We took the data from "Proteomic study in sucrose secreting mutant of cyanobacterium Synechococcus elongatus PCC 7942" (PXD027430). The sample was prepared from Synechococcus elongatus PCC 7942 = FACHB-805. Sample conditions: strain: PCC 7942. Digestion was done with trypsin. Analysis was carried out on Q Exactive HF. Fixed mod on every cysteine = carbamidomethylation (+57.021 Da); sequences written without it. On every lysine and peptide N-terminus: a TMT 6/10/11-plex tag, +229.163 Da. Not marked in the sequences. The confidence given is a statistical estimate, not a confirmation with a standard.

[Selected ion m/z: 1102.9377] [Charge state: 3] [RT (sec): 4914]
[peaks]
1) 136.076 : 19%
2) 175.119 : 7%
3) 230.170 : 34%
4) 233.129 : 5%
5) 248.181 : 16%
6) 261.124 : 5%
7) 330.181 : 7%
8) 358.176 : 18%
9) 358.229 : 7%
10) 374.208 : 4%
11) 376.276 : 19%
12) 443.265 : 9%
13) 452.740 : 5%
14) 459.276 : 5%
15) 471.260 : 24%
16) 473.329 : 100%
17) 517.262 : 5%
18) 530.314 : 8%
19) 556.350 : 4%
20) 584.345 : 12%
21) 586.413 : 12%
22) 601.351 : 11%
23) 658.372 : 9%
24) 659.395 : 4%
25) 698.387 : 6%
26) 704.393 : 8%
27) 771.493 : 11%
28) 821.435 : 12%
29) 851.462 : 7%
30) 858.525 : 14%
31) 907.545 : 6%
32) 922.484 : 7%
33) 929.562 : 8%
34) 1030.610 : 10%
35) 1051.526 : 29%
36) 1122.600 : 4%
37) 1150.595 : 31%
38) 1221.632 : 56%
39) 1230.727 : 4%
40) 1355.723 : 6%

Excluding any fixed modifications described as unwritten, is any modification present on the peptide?
Modifications to report: none.

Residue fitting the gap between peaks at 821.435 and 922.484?
With a residue mass of 101.048, threonine (T) matches the gap of 101.049.

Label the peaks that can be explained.
136.076 is immonium Y; 230.170 is cleaved tag; 233.129 is internal PY-CO; 261.124 is internal PY; 358.176 is internal PPY; 358.229 is b1; 374.208 is internal PYL; 376.276 is y1; 459.276 is b2; 471.260 is internal PPYL; 473.329 is y2; 530.314 is b3; 584.345 is internal PPYLI; 586.413 is y3; 601.351 is b4; 658.372 is b5; 698.387 is internal PPYLIN; 771.493 is y5; 821.435 is b6; 858.525 is y6; 922.484 is b7; 929.562 is y7; 1030.610 is y8; 1051.526 is b8; 1122.600 is a9; 1150.595 is b9; 1221.632 is b10; 1230.727 is y10

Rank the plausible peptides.
QTAAGYTEVAPPYLINSASLTASGQLPK
Probability correct: 0.99
Likely co-fragmented peptide: AFQQFPGMYPYLASK (2+, m/z 1103.59): 704.393 is b4; 851.462 is b5; 907.545 is y6; 1355.723 is y10